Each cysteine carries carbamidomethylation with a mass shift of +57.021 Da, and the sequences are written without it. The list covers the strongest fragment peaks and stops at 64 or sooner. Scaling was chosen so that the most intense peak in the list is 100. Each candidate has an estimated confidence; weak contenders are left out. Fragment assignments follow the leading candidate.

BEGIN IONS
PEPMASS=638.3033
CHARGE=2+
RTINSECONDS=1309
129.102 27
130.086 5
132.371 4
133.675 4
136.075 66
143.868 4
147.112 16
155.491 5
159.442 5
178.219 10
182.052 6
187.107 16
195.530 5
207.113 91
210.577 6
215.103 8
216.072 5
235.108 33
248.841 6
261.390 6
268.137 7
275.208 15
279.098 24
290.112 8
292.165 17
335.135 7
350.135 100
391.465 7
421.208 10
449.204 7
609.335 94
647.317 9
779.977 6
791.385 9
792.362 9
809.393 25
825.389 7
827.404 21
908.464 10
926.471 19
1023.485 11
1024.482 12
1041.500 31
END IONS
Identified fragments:
m/z 147.11: y1 +K
m/z 275.21: y2 +K
m/z 609.34: y5 +GNY
m/z 827.40: y6 +W[Dioxidation]
m/z 926.47: y7 +V
m/z 1041.50: y8 +D
m/z 235.11: b2 +AY
m/z 350.14: b3 +D
m/z 449.20: b4 +V
m/z 129.10: y1-H2O
m/z 130.09: y1-NH3
m/z 1023.49: y8-H2O
m/z 1024.48: y8-NH3
m/z 207.11: a2
m/z 421.21: a4
m/z 187.11: DV-CO internal
m/z 215.10: DV internal
m/z 279.10: YD internal
m/z 292.17: YK internal
m/z 335.14: GNY internal
m/z 136.08: immonium Y
First choice: AYDVW[Dioxidation]GNYKK (prob. 90%)
Theoretical neutral mass: 1274.5932 Da | Intensity explained: 79% | Bonds covered: 6 of 9 | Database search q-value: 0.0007 | Neutral mass: 1274.592 Da

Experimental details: The specimen is from Flavobacterium johnsoniae UW101. Conditions of this sample: strain: UW101; extract: SDS-PAGE gel bands, trypsin digest. The protease used was trypsin. Acquisition was done on Orbitrap Fusion Lumos.